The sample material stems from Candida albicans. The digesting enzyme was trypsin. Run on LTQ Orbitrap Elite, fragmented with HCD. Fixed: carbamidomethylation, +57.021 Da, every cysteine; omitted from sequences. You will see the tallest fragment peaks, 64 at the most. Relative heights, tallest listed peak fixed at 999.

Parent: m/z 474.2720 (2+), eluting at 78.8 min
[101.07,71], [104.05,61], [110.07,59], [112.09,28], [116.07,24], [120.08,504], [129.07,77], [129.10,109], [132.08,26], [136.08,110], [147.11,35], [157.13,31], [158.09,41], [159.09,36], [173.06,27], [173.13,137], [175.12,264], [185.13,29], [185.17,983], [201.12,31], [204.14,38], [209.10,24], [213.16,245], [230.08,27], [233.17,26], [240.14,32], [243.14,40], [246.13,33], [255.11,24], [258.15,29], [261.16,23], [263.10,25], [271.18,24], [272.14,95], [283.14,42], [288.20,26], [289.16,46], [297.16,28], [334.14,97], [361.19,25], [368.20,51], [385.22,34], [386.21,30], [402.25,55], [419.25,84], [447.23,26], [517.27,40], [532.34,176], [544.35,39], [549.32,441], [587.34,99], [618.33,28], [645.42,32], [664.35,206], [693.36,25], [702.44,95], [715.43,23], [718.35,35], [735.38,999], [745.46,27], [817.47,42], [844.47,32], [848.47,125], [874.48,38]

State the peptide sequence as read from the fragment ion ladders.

The precursor m/z of 474.2720 at charge 2+ translates to a neutral mass of 946.529 Da.

We read the y series from the C-terminus, starting from water plus a proton (19.018):
y1 175.12: +156.10 = R
y2 289.16: +114.04 = N
y3 402.25: +113.09 = L/I
y4 549.32: +147.07 = F
y5 664.35: +115.03 = D
y6 735.38: +71.03 = A
y7 848.47: +113.09 = L/I
Gap from the last y ion to MH+: 99.07 = V

The sequence assigned to this spectrum is VIADFLNR, and its computed mass is 946.524 Da. The steps do not tell L from I, so the letters chosen there are not shown by the ladders.

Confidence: almost certain
What each peak is:
- 175.12: y1
- 289.16: y2
- 402.25: y3
- 549.32: y4
- 664.35: y5
- 735.38: y6
- 368.20: y6^2
- 848.47: y7
- 213.16: b2
- 158.09: y1-NH3
- 272.14: y2-NH3
- 385.22: y3-NH3
- 718.35: y6-NH3
- 185.17: a2
- 157.13: int. IA-CO
- 185.13: int. IA
- 233.17: int. FL-CO
- 261.16: int. FL
- 263.10: int. DF
- 334.14: int. ADF
- 447.23: int. IADF
- 112.09: Imm-R-NH3
- 120.08: Imm-F
Apparently also in the isolation window: AGDGLLMIR, charge 2, m/z 473.27; its peaks: b2 129.07, y2 288.20, y3 419.25, y4 532.34, y5 645.42, y6 702.44, y7 817.47, y8 874.48